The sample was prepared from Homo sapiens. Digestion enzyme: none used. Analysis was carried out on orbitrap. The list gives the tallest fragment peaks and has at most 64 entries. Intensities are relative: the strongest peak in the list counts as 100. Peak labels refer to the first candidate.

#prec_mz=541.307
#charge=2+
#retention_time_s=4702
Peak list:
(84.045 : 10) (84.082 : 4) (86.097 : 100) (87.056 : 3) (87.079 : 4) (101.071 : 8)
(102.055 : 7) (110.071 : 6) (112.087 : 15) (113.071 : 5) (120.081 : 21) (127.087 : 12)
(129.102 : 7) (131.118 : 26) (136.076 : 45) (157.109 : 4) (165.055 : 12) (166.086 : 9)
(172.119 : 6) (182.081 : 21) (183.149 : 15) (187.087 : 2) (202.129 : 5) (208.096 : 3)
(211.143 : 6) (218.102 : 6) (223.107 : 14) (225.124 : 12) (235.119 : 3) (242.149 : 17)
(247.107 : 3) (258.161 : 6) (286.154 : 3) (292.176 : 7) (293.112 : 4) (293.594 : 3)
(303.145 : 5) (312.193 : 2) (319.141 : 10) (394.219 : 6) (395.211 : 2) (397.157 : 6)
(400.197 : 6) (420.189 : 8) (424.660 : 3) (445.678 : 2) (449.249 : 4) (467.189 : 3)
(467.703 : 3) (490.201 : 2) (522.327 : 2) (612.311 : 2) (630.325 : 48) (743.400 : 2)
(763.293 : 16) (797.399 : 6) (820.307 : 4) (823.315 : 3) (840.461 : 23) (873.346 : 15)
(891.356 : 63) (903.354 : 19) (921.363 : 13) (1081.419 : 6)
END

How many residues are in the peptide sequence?
9 residues in total.

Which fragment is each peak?
y1 at 182.081 | y2 at 319.141 | y3 at 420.189 | y5 at 630.325 | y6 at 743.400 | y7 at 840.461 | b2 at 242.149 | y5-H2O at 612.311 | b2-NH3 at 225.124 | PL-CO internal at 183.149 | PL internal at 211.143 | PLT internal at 312.193 | PLTH internal at 449.249 | PLPLT internal at 522.327 | imm Q-NH3 at 84.045 | imm L/I at 86.097 | imm Q at 101.071 | imm H at 110.071 | imm Y at 136.076

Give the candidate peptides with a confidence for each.
LQPLPLTHY (99%)

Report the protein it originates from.
RNA-binding protein 15 (RBM15, Q96T37), residues 538 to 546.

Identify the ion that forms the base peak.
The peak at m/z 86.097 is assigned to imm L/I, which represents the immonium ion of leucine or isoleucine.

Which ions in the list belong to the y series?
y1, y2, y3, y5, y6 and y7.

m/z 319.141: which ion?
Peak at m/z 319.141, assigned y2: the last 2 residues (HY), charge 1+.